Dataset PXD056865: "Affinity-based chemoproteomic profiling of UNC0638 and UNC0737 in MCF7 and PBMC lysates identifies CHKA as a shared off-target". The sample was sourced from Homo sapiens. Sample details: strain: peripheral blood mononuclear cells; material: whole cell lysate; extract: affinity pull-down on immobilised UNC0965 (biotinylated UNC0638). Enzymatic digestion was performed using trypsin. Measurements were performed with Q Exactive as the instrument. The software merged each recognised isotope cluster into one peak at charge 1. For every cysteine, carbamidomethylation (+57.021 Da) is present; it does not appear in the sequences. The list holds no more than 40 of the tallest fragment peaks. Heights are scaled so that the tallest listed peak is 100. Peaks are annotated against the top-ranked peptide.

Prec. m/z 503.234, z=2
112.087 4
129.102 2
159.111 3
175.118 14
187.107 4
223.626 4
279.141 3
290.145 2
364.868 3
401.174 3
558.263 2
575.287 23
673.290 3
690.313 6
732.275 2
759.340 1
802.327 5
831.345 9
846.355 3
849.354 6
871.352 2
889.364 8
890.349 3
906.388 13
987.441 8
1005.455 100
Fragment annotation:
- 175.118: y1
- 290.145: y2
- 575.287: y4
- 690.313: y5
- 906.388: y7
- 187.107: b2
- 831.345: b7
- 558.263: y4-NH3
- 279.141: y4-H2O^2+
- 673.290: y5-NH3
- 802.327: y6-NH3
- 401.174: y6-H2O^2+
- 889.364: y7-NH3
- 159.111: a2
- 1005.455: precursor
- 112.087: immonium R-NH3
Proposed sequence: VSEDERDR
Assignment confidence: confident, 99%
Next best: -
PTMs: none
Molecular formula: C38H64N14O18
Theoretical neutral mass: 1004.4523 Da
Explained intensity: 86%
Cleavages seen: 6 of 7
Protein match: Isoform 6 of Tropomyosin alpha-1 chain (TPM1, P09493-6)
Location: 52-59
Organism: Homo sapiens
Measured neutral mass: 1004.453 Da
Residues the ladder does not order: E5-R6